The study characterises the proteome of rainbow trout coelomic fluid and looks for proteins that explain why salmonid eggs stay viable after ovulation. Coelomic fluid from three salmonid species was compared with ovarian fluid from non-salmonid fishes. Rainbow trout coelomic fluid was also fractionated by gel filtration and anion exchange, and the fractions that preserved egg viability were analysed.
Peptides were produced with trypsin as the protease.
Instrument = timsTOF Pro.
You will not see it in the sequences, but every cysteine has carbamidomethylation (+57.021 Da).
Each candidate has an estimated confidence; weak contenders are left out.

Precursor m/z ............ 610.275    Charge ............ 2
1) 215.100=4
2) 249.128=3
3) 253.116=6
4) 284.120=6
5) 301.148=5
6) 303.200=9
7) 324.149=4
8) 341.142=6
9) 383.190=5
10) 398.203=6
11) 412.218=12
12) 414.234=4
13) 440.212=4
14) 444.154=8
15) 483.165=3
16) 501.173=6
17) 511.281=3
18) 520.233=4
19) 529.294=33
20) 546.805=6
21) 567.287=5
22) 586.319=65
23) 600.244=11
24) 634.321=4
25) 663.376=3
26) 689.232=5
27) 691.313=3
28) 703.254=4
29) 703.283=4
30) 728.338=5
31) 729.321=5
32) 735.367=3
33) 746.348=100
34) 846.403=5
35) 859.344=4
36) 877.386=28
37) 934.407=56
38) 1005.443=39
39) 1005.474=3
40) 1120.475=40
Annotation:
* 303.200 = y3 +GVK
* 529.294 = y5 +PE
* 586.319 = y6 +G
* 746.348 = y7 +C
* 877.386 = y8 +M
* 934.407 = y9 +G
* 1005.443 = y10 +A
* 1120.475 = y11 +D
* 215.100 = b2 +VD
* 414.234 = y4-H2O
* 511.281 = y5-H2O
* 728.338 = y7-H2O
* 729.321 = y7-NH3
* 284.120 = int GPE
* 341.142 = int GPEG
* 383.190 = int PEGV
* 444.154 = int CGPE
Likeliest peptide: VDAGMCGPEGVK
Posterior probability: 99%
Runners-up: none
Explained intensity: 78% | Cleavages seen: 8 of 11 | Precursor neutral mass: 1218.535 Da | Residues whose order the peaks leave open: P8-E9, G10-K12